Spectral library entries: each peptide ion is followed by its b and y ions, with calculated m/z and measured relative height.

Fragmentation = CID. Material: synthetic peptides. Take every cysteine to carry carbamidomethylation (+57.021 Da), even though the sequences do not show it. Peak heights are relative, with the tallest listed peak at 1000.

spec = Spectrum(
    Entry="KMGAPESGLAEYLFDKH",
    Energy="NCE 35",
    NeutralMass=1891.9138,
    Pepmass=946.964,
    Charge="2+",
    mz=[284.172, 317.164, 388.201, 399.199, 436.221, 485.254, 536.261, 546.267, 568.293, 614.297, 617.792, 640.320, 659.351, 674.334, 701.329, 704.841, 747.869, 753.367, 758.350, 788.886, 805.382, 817.396, 822.414, 869.429, 871.434, 882.917, 951.457, 1022.494, 1071.514, 1135.578, 1192.600, 1234.577, 1279.632, 1347.661, 1408.674, 1494.730, 1505.727, 1576.764, 1609.757, 1633.786, 1737.852, 1764.826],
    intensity=[59, 11, 255, 64, 5, 21, 21, 121, 12, 170, 13, 31, 134, 40, 88, 12, 50, 454, 78, 55, 106, 535, 305, 385, 229, 1000, 29, 192, 440, 68, 151, 340, 204, 540, 41, 335, 701, 25, 856, 53, 797, 12],
    ann=["y2+", "b3+", "b4+", "y3+", "b9++", "b5+", "b11++", "y4+", "y9++", "b6+", "b12++", "y11++", "y5+", "b13++", "b7+", "y12++", "b14++", "y13++", "b8+", "y14++", "b15++", "y15++", "y6+", "b16++", "b9+", "y16++", "y7+", "y8+", "b11+", "y9+", "y10+", "b12+", "y11+", "b13+", "y12+", "b14+", "y13+", "y14+", "b15+", "y15+", "b16+", "y16+"]
)

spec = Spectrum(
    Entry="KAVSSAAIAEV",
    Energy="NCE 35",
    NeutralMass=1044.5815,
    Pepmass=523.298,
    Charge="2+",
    mz=[200.139, 247.129, 272.658, 299.208, 308.177, 318.166, 364.719, 386.240, 400.237, 431.250, 464.759, 473.272, 502.287, 544.309, 573.324, 615.346, 660.356, 728.430, 747.388, 799.467, 846.457, 917.494, 928.510],
    intensity=[14, 87, 1, 46, 5, 264, 15, 38, 177, 115, 1000, 85, 55, 73, 13, 94, 20, 622, 43, 423, 7, 1, 309],
    ann=["b2+", "y2+", "b6++", "b3+", "b7++", "y3+", "b8++", "b4+", "b9++", "y4+", "b10++", "b5+", "y5+", "b6+", "y6+", "b7+", "y7+", "b8+", "y8+", "b9+", "y9+", "y10+", "b10+"]
)

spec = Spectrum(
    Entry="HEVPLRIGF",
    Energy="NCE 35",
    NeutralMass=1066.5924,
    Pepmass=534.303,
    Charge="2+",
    mz=[166.086, 223.108, 232.119, 267.109, 288.661, 303.192, 336.192, 351.719, 366.177, 401.253, 423.253, 451.764, 463.230, 492.293, 576.314, 605.377, 702.430, 732.415, 801.498, 845.499, 902.521, 930.541],
    intensity=[20, 11, 2, 501, 1, 5, 6, 47, 325, 9, 31, 89, 7, 32, 17, 11, 1000, 13, 814, 6, 15, 272],
    ann=["y1+", "y2+", "b4++", "b2+", "b5++", "y5++", "y3+", "y6++", "b3+", "y7++", "b7++", "b8++", "b4+", "y4+", "b5+", "y5+", "y6+", "b6+", "y7+", "b7+", "b8+", "y8+"]
)

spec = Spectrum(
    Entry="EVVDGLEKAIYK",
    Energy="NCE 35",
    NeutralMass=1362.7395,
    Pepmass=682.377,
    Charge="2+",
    mz=[229.118, 310.176, 328.187, 423.260, 432.763, 435.732, 443.214, 461.274, 471.251, 494.297, 500.235, 518.787, 568.322, 609.324, 613.319, 617.856, 622.392, 742.362, 751.435, 864.519, 870.457, 921.540, 941.494, 1036.567, 1054.578, 1135.636, 1217.641, 1234.704],
    intensity=[80, 355, 20, 87, 5, 5, 101, 554, 22, 174, 20, 204, 1000, 20, 63, 200, 234, 59, 259, 91, 24, 625, 101, 482, 303, 214, 112, 9],
    ann=["b2+", "y2+", "b3+", "y3+", "y7++", "b8++", "b4+", "y8++", "b9++", "y4+", "b5+", "y9++", "y10++", "b11++", "b6+", "y11++", "y5+", "b7+", "y6+", "y7+", "b8+", "y8+", "b9+", "y9+", "b10+", "y10+", "b11+", "y11+"]
)

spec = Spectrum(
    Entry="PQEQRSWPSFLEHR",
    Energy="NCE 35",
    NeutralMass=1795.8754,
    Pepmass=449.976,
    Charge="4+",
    mz=[147.745, 156.593, 175.119, 221.114, 226.119, 234.462, 263.473, 277.656, 295.824, 312.178, 320.164, 351.190, 355.161, 357.851, 363.680, 386.861, 441.220, 443.233, 481.581, 483.220, 505.246, 524.595, 536.272, 541.595, 548.762, 554.305, 567.281, 579.788, 622.296, 639.321, 657.839, 678.838, 701.373, 726.353, 743.360, 786.389, 788.405, 850.419, 885.458, 912.432, 1009.485, 1096.517],
    intensity=[3, 101, 142, 33, 88, 17, 18, 203, 18, 372, 29, 204, 150, 12, 43, 27, 1000, 358, 379, 30, 53, 221, 51, 56, 396, 386, 166, 14, 460, 28, 15, 93, 83, 14, 62, 6, 23, 3, 20, 51, 2, 2],
    ann=["y3+++", "y2++", "y1+", "y3++", "b2+", "y5+++", "y6+++", "y4++", "y7+++", "y2+", "b5++", "y5++", "b3+", "y8+++", "b6++", "y9+++", "y3+", "y7++", "y11+++", "b4+", "b8++", "y12+++", "y8++", "b13+++", "b9++", "y4+", "y13+++", "y9++", "b10++", "b5+", "y10++", "b11++", "y5+", "b6+", "b12++", "y12++", "y6+", "y13++", "y7+", "b7+", "b8+", "b9+"]
)

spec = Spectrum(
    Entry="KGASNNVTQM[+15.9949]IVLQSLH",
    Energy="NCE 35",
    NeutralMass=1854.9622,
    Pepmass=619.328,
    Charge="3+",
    mz=[186.124, 257.161, 269.161, 286.643, 299.171, 336.177, 344.193, 348.706, 356.193, 386.701, 405.248, 450.730, 458.236, 478.765, 484.251, 524.248, 542.795, 572.279, 580.790, 593.318, 597.336, 630.324, 671.347, 686.866, 696.404, 750.896, 756.896, 772.395, 794.412, 800.412, 809.488, 850.954, 864.441, 900.453, 956.523, 1047.489, 1084.582, 1160.573, 1185.630, 1259.641, 1284.698, 1372.725, 1398.741],
    intensity=[4, 23, 88, 16, 18, 26, 18, 58, 260, 76, 45, 50, 22, 166, 380, 854, 227, 461, 666, 196, 1000, 497, 223, 520, 880, 476, 23, 164, 214, 40, 319, 137, 117, 155, 170, 66, 33, 32, 23, 19, 1, 3, 1],
    ann=["b2+", "b3+", "y2+", "b6++", "y5++", "b7++", "b4+", "y6++", "y3+", "b8++", "y7++", "b9++", "b5+", "y8++", "y4+", "b10++", "y9++", "b6+", "b11++", "y10++", "y5+", "b12++", "b7+", "b13++", "y6+", "b14++", "y13++", "b8+", "b15++", "y14++", "y7+", "b16++", "y16++", "b9+", "y8+", "b10+", "y9+", "b11+", "y10+", "b12+", "y11+", "b13+", "y12+"]
)

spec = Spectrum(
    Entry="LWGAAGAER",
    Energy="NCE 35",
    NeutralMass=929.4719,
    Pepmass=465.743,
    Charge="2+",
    mz=[175.119, 252.132, 287.651, 300.171, 304.162, 316.162, 357.192, 375.199, 409.201, 428.229, 432.220, 499.266, 503.257, 556.288, 574.294, 627.325, 631.316, 756.367, 817.395],
    intensity=[7, 1, 1, 412, 9, 4, 35, 13, 76, 70, 132, 62, 135, 8, 48, 5, 1000, 8, 28],
    ann=["y1+", "y5++", "y6++", "b2+", "y2+", "y7++", "b3+", "y3+", "y8++", "b4+", "y4+", "b5+", "y5+", "b6+", "y6+", "b7+", "y7+", "b8+", "y8+"]
)

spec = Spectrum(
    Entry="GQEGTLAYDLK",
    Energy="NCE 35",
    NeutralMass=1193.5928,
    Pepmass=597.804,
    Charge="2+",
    mz=[186.087, 260.197, 315.130, 372.151, 375.224, 473.199, 505.264, 538.287, 569.293, 586.283, 609.324, 657.320, 722.408, 820.384, 823.456, 880.477, 935.411, 1009.520, 1048.495],
    intensity=[178, 165, 167, 30, 240, 98, 33, 427, 85, 157, 474, 124, 365, 125, 172, 682, 184, 1000, 82],
    ann=["b2+", "y2+", "b3+", "b4+", "y3+", "b5+", "y9++", "y4+", "y10++", "b6+", "y5+", "b7+", "y6+", "b8+", "y7+", "y8+", "b9+", "y9+", "b10+"]
)

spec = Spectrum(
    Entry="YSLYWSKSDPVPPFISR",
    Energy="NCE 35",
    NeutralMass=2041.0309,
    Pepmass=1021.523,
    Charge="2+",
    mz=[364.187, 375.235, 508.248, 514.282, 522.303, 527.250, 614.288, 619.356, 621.846, 665.362, 712.348, 713.329, 716.409, 758.401, 800.361, 815.477, 890.951, 912.530, 928.456, 939.991, 1015.488, 1027.557, 1114.589, 1130.515, 1227.568, 1242.684, 1326.636, 1329.716, 1423.689, 1515.795, 1520.742, 1667.810, 1678.859, 1780.895, 1791.943, 1867.927, 1878.975],
    intensity=[17, 18, 9, 5, 12, 22, 24, 41, 9, 17, 5, 39, 688, 73, 72, 14, 13, 1000, 51, 24, 4, 25, 244, 489, 11, 92, 329, 218, 17, 64, 1, 15, 11, 18, 1, 26, 1],
    ann=["b3+", "y3+", "b8++", "y9++", "y4+", "b4+", "b10++", "y5+", "y11++", "y12++", "b12++", "b5+", "y6+", "y13++", "b6+", "y7+", "b15++", "y8+", "b7+", "y16++", "b8+", "y9+", "y10+", "b9+", "b10+", "y11+", "b11+", "y12+", "b12+", "y13+", "b13+", "b14+", "y14+", "b15+", "y15+", "b16+", "y16+"]
)

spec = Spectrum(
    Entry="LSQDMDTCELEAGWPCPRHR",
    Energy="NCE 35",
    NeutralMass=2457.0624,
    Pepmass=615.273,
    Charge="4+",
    mz=[175.119, 189.115, 201.123, 242.459, 274.810, 283.169, 312.178, 329.182, 363.185, 379.523, 411.711, 444.209, 460.231, 468.279, 503.246, 504.751, 533.262, 556.589, 565.332, 568.780, 575.249, 590.272, 628.614, 633.301, 689.844, 690.276, 710.637, 725.362, 753.323, 754.365, 791.324, 822.415, 834.380, 942.417, 951.355, 1007.938, 1008.494, 1065.451, 1065.516, 1073.953, 1080.397, 1136.553, 1142.483, 1193.481, 1322.524, 1450.583],
    intensity=[10, 7, 33, 22, 22, 32, 22, 33, 40, 63, 433, 72, 125, 78, 76, 527, 1000, 65, 74, 522, 275, 171, 89, 956, 227, 347, 42, 148, 134, 209, 102, 65, 70, 34, 41, 7, 12, 21, 21, 11, 216, 2, 2, 39, 18, 10],
    ann=["y1+", "y4+++", "b2+", "y5+++", "y6+++", "y4++", "y2+", "b3+", "y5++", "y9+++", "y6++", "b4+", "y11+++", "y3+", "y12+++", "y7++", "y8++", "y13+++", "y4+", "y9++", "b5+", "y14+++", "y15+++", "y10++", "y11++", "b6+", "y17+++", "y5+", "y18+++", "y12++", "b7+", "y6+", "y13++", "y15++", "b8+", "y16++", "y7+", "y17++", "y8+", "b18++", "b9+", "y9+", "b19++", "b10+", "b11+", "b13+"]
)

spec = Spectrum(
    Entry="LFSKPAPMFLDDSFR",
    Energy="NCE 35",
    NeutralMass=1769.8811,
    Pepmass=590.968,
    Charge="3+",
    mz=[175.119, 205.113, 238.647, 261.160, 287.173, 320.140, 322.187, 348.192, 371.218, 376.682, 409.219, 436.739, 450.217, 476.287, 510.273, 515.737, 524.246, 564.263, 566.815, 573.340, 624.328, 639.273, 644.377, 648.308, 681.842, 712.356, 725.358, 741.429, 752.357, 755.872, 798.892, 829.406, 872.470, 899.426, 1019.538, 1030.466, 1127.519, 1132.622, 1198.556, 1295.609],
    intensity=[4, 3, 1, 127, 3, 2, 37, 20, 79, 114, 86, 80, 263, 157, 249, 14, 254, 107, 427, 99, 164, 1000, 65, 53, 78, 25, 46, 49, 461, 957, 13, 113, 245, 178, 161, 10, 1, 3, 1, 4],
    ann=["y1+", "y3++", "b4++", "b2+", "b5++", "y5++", "y2+", "b3+", "b7++", "y6++", "y3+", "b8++", "y7++", "b4+", "b9++", "y8++", "y4+", "y9++", "b10++", "b5+", "b11++", "y5+", "b6+", "y11++", "b12++", "y12++", "b13++", "b7+", "y6+", "y13++", "b14++", "y14++", "b8+", "y7+", "b9+", "y8+", "y9+", "b10+", "y10+", "y11+"]
)

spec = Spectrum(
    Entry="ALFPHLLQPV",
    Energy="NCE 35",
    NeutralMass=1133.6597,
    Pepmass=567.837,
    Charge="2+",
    mz=[185.128, 215.139, 332.197, 340.200, 343.198, 402.242, 429.250, 456.282, 460.771, 475.777, 509.298, 532.319, 679.393, 706.425, 792.477, 803.477, 920.535, 950.546, 1017.588, 1063.630],
    intensity=[20, 486, 38, 1, 35, 2, 2, 5, 32, 239, 107, 6, 17, 5, 98, 139, 1000, 79, 1, 1],
    ann=["b2+", "y2+", "b3+", "b6++", "y3+", "y7++", "b4+", "y4+", "b8++", "y8++", "b9++", "y9++", "b6+", "y6+", "b7+", "y7+", "b8+", "y8+", "b9+", "y9+"]
)

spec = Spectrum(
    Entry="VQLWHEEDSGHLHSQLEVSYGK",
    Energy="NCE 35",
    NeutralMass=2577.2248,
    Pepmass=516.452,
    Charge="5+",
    mz=[147.113, 184.102, 204.134, 227.618, 228.134, 277.153, 332.682, 341.218, 367.198, 383.196, 397.203, 398.216, 440.199, 454.230, 461.725, 462.245, 466.577, 477.893, 485.584, 505.761, 523.580, 527.298, 552.590, 553.298, 562.754, 574.291, 591.265, 595.276, 630.833, 632.971, 638.966, 659.794, 664.357, 675.985, 682.341, 699.362, 709.008, 716.336, 727.873, 738.019, 771.389, 784.866, 792.373, 793.399, 795.425, 811.380, 827.059, 828.382, 828.902, 892.411, 893.424, 922.442, 923.483, 957.945, 1010.515, 1013.474, 1037.469, 1147.574],
    intensity=[4, 6, 24, 47, 116, 74, 49, 61, 118, 35, 28, 49, 86, 465, 54, 54, 59, 25, 45, 94, 5, 4, 43, 701, 54, 28, 45, 559, 39, 343, 55, 58, 122, 1000, 226, 31, 144, 25, 6, 38, 27, 23, 19, 3, 49, 17, 5, 28, 28, 59, 20, 10, 4, 2, 5, 17, 8, 3],
    ann=["y1+", "y3++", "y2+", "y4++", "b2+", "y5++", "b5++", "b3+", "y3+", "y10+++", "b6++", "y7++", "b11+++", "y4+", "b7++", "y8++", "y12+++", "b12+++", "y13+++", "y9++", "b13+++", "b4+", "b14+++", "y5+", "b9++", "y10++", "b10++", "b15+++", "y11++", "b16+++", "y17+++", "b11++", "b5+", "b17+++", "y6+", "y12++", "b18+++", "b12++", "y13++", "b19+++", "y14++", "b13++", "b20+++", "b6+", "y7+", "b21+++", "y21+++", "b14++", "y15++", "b15++", "y16++", "b7+", "y8+", "y17++", "y9+", "b17++", "b8+", "y10+"]
)